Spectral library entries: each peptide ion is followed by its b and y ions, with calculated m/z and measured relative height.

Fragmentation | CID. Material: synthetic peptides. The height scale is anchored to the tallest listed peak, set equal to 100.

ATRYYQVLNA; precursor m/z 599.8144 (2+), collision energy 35
555.291:100 b9^2+,
995.531:68 b8,
882.447:40 b7,
498.269:34 b8^2+,
204.098:15 y2,
783.378:15 b6,
317.182:13 y3,
416.250:7 y4,
544.309:6 y5,
655.320:6 b5,
441.727:5 b7^2+,
564.296:4 y9^2+,
329.193:3 b3,
492.257:2 b4,
707.372:2 y6,
870.436:2 y7

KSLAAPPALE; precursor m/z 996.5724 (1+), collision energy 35
526.287:100 y5,
849.519:38 b9,
597.324:8 y6,
736.435:8 b8,
471.293:6 b5,
429.234:5 y4,
568.345:3 b6,
868.477:1 y9

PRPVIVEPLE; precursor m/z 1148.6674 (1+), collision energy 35
791.477:100 b7,
1001.614:37 b9,
662.435:12 b6,
563.366:5 b5,
895.513:5 y8,
1051.615:4 y9,
358.197:2 y3,
450.282:2 b4,
888.530:2 b8

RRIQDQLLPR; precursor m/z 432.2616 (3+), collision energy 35
335.193:100 b5^2+,
626.398:35 y5,
512.307:21 b8^2+,
498.340:19 y4,
426.294:18 b3,
385.256:10 y3,
272.172:9 y2,
455.764:9 b7^2+,
399.222:5 b6^2+,
175.119:4 y1,
277.680:4 b4^2+,
569.838:4 y9^2+,
560.833:3 b9^2+,
741.425:2 y6,
157.108:1 b2^2+,
213.650:1 b3^2+,
669.379:1 b5

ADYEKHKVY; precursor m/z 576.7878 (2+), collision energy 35
486.251:100 b8^2+,
483.756:43 y7^2+,
436.717:23 b7^2+,
546.303:13 y4,
872.426:11 b7,
409.245:7 y3,
281.150:6 y2,
479.177:6 b4,
674.398:6 y5,
541.269:5 y8^2+,
350.135:3 b3,
803.441:3 y6,
182.081:2 y1,
607.272:2 b5,
966.504:2 y7,
971.495:2 b8,
744.331:1 b6

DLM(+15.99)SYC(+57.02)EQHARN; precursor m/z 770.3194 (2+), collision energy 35
704.293:100 b11^2+,
712.806:54 y11^2+,
914.390:51 y7,
1164.485:34 y9,
497.258:30 y4,
656.264:25 y10^2+,
915.322:23 b7,
625.316:22 y5,
360.199:19 y3,
754.359:19 y6,
1077.453:18 y8,
1180.440:16 b9,
582.746:14 y9^2+,
1251.477:13 b10,
289.162:10 y2,
626.249:9 b5,
376.154:7 b3,
590.724:7 b9^2+,
539.230:5 y8^2+,
1043.381:5 b8,
463.186:4 b4,
786.280:2 b6,
1311.521:2 y10,
229.118:1 b2

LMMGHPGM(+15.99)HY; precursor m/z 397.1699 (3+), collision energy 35
473.189:100 y8^2+,
538.709:27 y9^2+,
245.132:8 b2,
379.158:6 y6^2+,
376.172:4 b3,
310.628:3 y5^2+,
407.669:3 y7^2+,
504.714:3 b9^2+,
182.081:2 y1,
620.250:2 y5

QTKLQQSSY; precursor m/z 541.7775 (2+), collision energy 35
484.204:100 y4,
182.081:84 y1,
269.113:82 y2,
356.145:77 y3,
451.241:66 b8^2+,
727.410:54 b6,
599.351:39 b5,
814.442:39 b7,
853.441:36 y7,
725.346:29 y6,
612.262:27 y5,
901.474:18 b8,
471.293:16 b4,
230.114:11 b2,
407.725:11 b7^2+,
358.208:5 b3,
364.208:4 b6^2+,
427.224:4 y7^2+,
954.489:4 y8

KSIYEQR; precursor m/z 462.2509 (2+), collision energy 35
795.400:100 y6,
303.178:46 y2,
708.367:34 y5,
595.283:30 y4,
621.324:29 b5,
432.220:23 y3,
175.119:16 y1,
375.195:5 b6^2+,
749.383:5 b6,
216.134:4 b2,
329.218:4 b3,
354.687:4 y5^2+,
398.203:4 y6^2+,
311.166:2 b5^2+,
492.282:2 b4

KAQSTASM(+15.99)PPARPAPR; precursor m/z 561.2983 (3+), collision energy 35
777.396:100 y15^2+,
677.848:67 y13^2+,
741.878:49 y14^2+,
634.332:28 y12^2+,
583.809:23 y11^2+,
548.290:22 y10^2+,
431.256:10 y8^2+,
543.766:7 b11^2+,
440.262:5 y4,
504.774:5 y9^2+,
516.278:5 b5,
200.139:4 b2,
328.198:2 b3,
587.315:2 b6,
705.862:2 b14^2+,
821.382:2 b8,
415.230:1 b4,
621.817:1 b12^2+,
674.347:1 b7,
754.388:1 b15^2+